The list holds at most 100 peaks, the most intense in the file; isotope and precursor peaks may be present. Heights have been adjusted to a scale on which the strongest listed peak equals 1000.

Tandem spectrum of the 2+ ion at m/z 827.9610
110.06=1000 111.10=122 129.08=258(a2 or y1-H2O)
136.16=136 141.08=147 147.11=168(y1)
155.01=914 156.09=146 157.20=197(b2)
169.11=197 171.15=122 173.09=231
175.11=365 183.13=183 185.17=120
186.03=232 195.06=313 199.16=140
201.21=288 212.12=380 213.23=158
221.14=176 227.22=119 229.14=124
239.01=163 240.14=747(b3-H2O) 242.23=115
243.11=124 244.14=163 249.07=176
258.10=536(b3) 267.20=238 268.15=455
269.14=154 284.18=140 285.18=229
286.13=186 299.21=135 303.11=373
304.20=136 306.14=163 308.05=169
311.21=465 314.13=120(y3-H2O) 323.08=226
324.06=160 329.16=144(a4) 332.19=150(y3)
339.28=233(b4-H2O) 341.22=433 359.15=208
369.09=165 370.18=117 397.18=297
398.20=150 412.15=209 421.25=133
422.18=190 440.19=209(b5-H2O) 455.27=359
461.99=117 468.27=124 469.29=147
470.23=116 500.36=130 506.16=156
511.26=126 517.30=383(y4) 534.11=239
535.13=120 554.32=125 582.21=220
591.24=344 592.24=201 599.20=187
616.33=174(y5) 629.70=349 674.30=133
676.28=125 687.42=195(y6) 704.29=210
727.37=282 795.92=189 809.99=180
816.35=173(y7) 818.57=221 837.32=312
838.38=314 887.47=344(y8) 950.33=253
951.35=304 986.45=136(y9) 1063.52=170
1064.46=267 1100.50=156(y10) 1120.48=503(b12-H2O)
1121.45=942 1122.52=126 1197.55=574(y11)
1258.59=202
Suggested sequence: VGTVTPNVAEAVK[Carbamidomethyl]NAK
Assignment confidence: probable, 90%
Formula: C71H123N21O24
Calculated monoisotopic mass: 1653.9050 Da
Intensity explained: 22%
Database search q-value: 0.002

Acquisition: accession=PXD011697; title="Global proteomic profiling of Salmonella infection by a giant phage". Source species: Salmonella phage SPN3US. Conditions of this sample: material: cells; medium: M9CA medium with glucose. Digestion of the proteins employed trypsin. The spectra were recorded on Orbitrap Fusion Lumos. Fragment m/z values are accurate only to about 0.5.